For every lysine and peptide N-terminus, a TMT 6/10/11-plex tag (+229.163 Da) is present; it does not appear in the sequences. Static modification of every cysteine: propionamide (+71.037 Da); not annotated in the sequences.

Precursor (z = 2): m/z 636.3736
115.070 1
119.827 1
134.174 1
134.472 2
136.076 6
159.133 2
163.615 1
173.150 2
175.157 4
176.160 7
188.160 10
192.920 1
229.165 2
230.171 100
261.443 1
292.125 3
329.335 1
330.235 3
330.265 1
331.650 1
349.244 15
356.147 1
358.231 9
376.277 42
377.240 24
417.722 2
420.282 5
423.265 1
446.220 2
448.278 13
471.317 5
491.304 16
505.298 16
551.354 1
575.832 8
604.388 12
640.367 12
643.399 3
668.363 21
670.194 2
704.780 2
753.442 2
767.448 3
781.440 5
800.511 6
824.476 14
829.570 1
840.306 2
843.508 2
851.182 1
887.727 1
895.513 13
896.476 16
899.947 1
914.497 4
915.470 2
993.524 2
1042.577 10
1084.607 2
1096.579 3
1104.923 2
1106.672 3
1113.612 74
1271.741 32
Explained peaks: 376.28: y1 +K; 491.30: y2 +D; 604.39: y3 +I; 767.45: y4 +Y; 824.48: y5 +G; 895.51: y6 +A; 377.24: b1 +F; 448.28: b2 +A; 505.30: b3 +G; 668.36: b4 +Y; 781.44: b5 +I; 896.48: b6 +D; 349.24: a1; 420.28: a2; 640.37: a4; 1271.74: prec; 136.08: immonium Y; 230.17: whole tag
Hits:
1) FAGYIDK - secure, 99%
Formula: C55[13C]8H96N10[15N]2O15
Mass error: -0.1 ppm
Cleavages seen: 6 of 6
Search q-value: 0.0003
Protein match: Neurofilament heavy polypeptide (Nefh, P19246)
Position in protein: 106-112
Taxon: Mus musculus

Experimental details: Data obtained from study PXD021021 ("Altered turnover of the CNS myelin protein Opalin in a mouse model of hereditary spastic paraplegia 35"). organism=Mus musculus. Recorded for this sample: material: brain myelin; mixed conditions: wild type and FA2H knockout at 6, 13 and 17 months. Proteolysis: trypsin. Instrument = LTQ Orbitrap Velos. Fragment peaks have been charge-reduced to 1+ wherever their charge could be determined.